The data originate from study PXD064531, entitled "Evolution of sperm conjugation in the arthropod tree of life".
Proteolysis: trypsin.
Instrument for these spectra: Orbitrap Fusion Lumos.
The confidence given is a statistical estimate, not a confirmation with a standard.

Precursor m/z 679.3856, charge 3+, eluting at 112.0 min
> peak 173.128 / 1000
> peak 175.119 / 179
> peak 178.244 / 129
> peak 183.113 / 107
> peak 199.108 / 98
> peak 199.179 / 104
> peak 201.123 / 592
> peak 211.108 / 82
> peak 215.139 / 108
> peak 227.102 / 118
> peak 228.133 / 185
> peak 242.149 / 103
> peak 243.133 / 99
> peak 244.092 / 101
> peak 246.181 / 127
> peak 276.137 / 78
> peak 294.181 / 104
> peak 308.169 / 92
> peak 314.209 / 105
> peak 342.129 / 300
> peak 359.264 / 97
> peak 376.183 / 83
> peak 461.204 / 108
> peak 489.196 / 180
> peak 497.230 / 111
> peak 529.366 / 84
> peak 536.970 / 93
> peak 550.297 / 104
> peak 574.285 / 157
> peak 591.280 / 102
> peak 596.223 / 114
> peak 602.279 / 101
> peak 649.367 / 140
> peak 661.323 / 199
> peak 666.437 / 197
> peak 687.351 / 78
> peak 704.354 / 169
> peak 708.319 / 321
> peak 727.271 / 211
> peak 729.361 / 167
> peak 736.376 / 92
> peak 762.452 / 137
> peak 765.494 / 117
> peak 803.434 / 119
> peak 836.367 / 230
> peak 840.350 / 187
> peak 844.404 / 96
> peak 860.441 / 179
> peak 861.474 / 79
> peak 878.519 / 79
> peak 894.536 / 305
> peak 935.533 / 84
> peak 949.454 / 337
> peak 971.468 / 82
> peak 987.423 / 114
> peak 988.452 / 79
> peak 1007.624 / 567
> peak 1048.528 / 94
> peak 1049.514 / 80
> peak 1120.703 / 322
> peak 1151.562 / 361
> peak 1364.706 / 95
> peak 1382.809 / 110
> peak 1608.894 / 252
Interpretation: SILNPEDFLLEVHAVIVK (very strong)
Chemical formula: C95H154N22O27 | Explained intensity: 44% | Cleavages seen: 12 of 17 | Neutral mass: 2035.135 Da | Residues whose order the peaks leave open: S1-I2, P5-E6, D7-F8, A14-V15, V17-K18
Ions assigned: 246.181 = y2; 359.264 = y3; 529.366 = y5; 666.437 = y6; 765.494 = y7; 894.536 = y8; 1007.624 = y9; 1120.703 = y10; 1382.809 = y12; 1608.894 = y14; 201.123 = b2; 314.209 = b3; 183.113 = b2-H2O; 173.128 = a2; 308.169 = int. VHA; 342.129 = int. PED; 376.183 = int. DFL; 489.196 = int. PEDF; 602.279 = int. PEDFL